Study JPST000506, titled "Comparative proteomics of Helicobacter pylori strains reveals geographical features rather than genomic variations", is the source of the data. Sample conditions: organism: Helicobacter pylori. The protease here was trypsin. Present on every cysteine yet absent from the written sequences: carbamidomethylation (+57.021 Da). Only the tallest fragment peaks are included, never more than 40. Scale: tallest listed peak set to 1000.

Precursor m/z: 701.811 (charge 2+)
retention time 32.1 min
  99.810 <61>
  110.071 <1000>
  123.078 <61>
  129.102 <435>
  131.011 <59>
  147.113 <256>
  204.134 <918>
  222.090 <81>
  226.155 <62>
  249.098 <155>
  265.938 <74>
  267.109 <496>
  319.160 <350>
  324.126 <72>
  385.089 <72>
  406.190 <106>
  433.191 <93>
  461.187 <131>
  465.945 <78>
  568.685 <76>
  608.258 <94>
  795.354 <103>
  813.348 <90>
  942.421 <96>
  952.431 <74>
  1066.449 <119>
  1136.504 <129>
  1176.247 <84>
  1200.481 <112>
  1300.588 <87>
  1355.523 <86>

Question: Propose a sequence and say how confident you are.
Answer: HEGHFGFNASN(deam)GK
Confidence in the match: 0.99
Other contenders: none

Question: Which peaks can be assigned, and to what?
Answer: 110.071 [imm. H], 129.102 [y1-H2O], 147.113 [y1], 204.134 [y2], 249.098 [b2-H2O], 267.109 [b2], 319.160 [y3], 324.126 [b3], 406.190 [y4], 433.191 [a4], 461.187 [b4], 608.258 [b5], 795.354 [y8], 942.421 [y9], 1066.449 [b10-H2O], 1136.504 [y11]

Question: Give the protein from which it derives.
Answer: Chaperonin GroEL (groEL, P42383, Helicobacter pylori), residues 469 to 481.

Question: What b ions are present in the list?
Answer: b2, b3, b4 and b5.

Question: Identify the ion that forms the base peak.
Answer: m/z 110.071 = imm. H; the immonium ion of histidine.

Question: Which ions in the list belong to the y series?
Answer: y1, y2, y3, y4, y8, y9 and y11.